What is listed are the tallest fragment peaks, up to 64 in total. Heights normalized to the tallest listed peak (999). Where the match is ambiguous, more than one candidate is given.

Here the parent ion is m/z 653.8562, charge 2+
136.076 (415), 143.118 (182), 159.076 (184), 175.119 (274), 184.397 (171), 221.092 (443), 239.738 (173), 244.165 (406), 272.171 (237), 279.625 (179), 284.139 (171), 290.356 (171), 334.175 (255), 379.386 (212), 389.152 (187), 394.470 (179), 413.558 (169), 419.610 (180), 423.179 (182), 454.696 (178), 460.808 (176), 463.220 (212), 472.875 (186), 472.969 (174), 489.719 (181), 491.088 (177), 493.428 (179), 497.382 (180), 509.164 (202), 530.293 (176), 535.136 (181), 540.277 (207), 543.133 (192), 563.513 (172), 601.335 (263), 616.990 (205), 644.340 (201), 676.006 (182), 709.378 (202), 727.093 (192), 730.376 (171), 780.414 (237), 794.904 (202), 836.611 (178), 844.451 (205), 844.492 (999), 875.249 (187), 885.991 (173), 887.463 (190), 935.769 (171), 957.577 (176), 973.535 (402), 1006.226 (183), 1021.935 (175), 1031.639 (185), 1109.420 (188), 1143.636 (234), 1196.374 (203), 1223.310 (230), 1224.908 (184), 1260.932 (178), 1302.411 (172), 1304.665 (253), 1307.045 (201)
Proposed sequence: YGIEGPVYLAPK - highly likely, 90%
Formula: C63H95N13O17
Calculated mass: 1305.6969 Da
Matched intensity: 24%
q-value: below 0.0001
Organism: Chlamydomonas reinhardtii
Residues whose order the peaks leave open: G5-A10, P11-K12
Fragment matches:
136.076 415 Y immonium
143.118 182 ?
159.076 184 ?
175.119 274 ?
184.397 171 ?
221.092 443 b2
239.738 173 ?
244.165 406 y2
272.171 237 ?
279.625 179 ?
284.139 171 ?
290.356 171 ?
334.175 255 b3
379.386 212 ?
389.152 187 ?
394.470 179 ?
413.558 169 ?
419.610 180 ?
423.179 182 ?
454.696 178 ?
460.808 176 ?
463.220 212 b4
472.875 186 ?
472.969 174 ?
489.719 181 ?
491.088 177 ?
493.428 179 ?
497.382 180 ?
509.164 202 ?
530.293 176 ?
535.136 181 ?
540.277 207 ?
543.133 192 ?
563.513 172 ?
601.335 263 ?
616.990 205 ?
644.340 201 ?
676.006 182 ?
709.378 202 ?
727.093 192 ?
730.376 171 ?
780.414 237 ?
794.904 202 ?
836.611 178 ?
844.451 205 ?
844.492 999 y8
875.249 187 ?
885.991 173 ?
887.463 190 ?
935.769 171 ?
957.577 176 ?
973.535 402 y9
1006.226 183 ?
1021.935 175 ?
1031.639 185 ?
1109.420 188 ?
1143.636 234 y11
1196.374 203 ?
1223.310 230 ?
1224.908 184 ?
1260.932 178 ?
1302.411 172 ?
1304.665 253 ?
1307.045 201 ?

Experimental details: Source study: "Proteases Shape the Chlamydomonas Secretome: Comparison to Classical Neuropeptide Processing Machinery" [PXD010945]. The origin of the sample is Chlamydomonas reinhardtii. Recorded for this sample: material: soluble secretome of mating gametes; extract: SDS-PAGE gel slice, tryptic digest. Enzymatic digestion was performed using trypsin. Analysis was carried out on Orbitrap Fusion.